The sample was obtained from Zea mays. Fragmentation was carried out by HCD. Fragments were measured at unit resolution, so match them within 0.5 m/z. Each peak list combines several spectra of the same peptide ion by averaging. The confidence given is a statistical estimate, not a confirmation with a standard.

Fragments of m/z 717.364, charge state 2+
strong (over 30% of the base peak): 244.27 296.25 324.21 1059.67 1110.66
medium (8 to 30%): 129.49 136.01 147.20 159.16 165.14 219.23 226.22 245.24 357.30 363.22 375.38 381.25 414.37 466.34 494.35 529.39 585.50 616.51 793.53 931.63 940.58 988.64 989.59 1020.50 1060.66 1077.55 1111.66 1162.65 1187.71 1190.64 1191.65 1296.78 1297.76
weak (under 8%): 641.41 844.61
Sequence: HWGIFTYDGLPK (99%)
Modifications: none
Chemical formula: C70H96N16O17
Intensity explained: 79%
Bond coverage: 10 of 11
Matched peaks:
y2	244.27
b2	324.21
a2	296.25
y10	1110.66
b9-H2O	1059.67
y4	414.37
y2-H2O	226.22
b10	1190.64
imm(W)	159.16
y1	147.20
y8	940.58
b9	1077.55
y10 iso1	1111.66
y11	1296.78
a10	1162.65
b4	494.35
b3	381.25
b9-H2O iso1	1060.66
imm(Y)	136.01
y5	529.39
b3-H2O	363.22
b10 iso1	1191.65
y7	793.53
y11 iso1	1297.76
b8	1020.50
a4	466.34
y3	357.30
b5	641.41